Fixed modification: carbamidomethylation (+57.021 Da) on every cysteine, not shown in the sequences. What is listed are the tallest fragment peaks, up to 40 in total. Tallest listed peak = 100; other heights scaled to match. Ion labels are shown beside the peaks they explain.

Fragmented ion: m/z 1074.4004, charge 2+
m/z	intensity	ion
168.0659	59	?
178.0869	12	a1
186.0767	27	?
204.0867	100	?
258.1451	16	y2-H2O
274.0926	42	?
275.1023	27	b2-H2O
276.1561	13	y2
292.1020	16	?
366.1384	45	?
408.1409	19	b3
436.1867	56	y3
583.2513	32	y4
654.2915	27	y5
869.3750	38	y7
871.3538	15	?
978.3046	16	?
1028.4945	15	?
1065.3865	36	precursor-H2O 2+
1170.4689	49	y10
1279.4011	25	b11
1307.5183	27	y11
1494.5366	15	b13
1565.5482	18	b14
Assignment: (ac)-YSDASDCHGEDSQAFCEK
How sure: 40%
Runners-up: another sequence or form - 60%

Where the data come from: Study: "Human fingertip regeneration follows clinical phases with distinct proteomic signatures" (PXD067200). Sample source (organism): Homo sapiens. Experimental condition: material: wound fluid; clinical group: fingertip amputation wound; treatment: silicone finger cap. The peptides result from digestion with trypsin. What were the spectra measured on? Q Exactive HF.